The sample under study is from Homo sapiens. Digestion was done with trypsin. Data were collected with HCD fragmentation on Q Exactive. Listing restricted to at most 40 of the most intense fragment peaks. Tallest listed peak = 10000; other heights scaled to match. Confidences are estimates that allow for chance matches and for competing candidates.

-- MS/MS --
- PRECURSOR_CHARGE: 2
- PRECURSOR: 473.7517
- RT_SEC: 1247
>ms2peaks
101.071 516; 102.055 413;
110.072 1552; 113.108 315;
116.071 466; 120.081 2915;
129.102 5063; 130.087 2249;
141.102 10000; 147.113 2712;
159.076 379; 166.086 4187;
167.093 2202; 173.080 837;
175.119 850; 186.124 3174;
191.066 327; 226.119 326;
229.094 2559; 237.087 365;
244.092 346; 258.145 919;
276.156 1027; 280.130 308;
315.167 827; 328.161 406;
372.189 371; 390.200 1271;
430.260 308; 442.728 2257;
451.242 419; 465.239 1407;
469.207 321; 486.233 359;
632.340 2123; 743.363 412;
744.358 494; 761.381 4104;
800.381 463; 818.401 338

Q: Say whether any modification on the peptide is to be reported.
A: Yes. What should be reported: carbamidomethylation on the N-terminus.

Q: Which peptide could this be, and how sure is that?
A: [+57.0215]-KENKNEK (high, 85%)

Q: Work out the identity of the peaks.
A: {"102.055": "immonium E", "129.102": "y1-H2O", "130.087": "y1-NH3", "147.113": "y1", "186.124": "b1", "258.145": "y2-H2O", "276.156": "y2", "315.167": "b2", "372.189": "y3-H2O", "390.200": "y3", "465.239": "parent-NH3^2", "486.233": "ENKN internal", "632.340": "y5", "743.363": "y6-H2O", "744.358": "y6-NH3", "761.381": "y6"}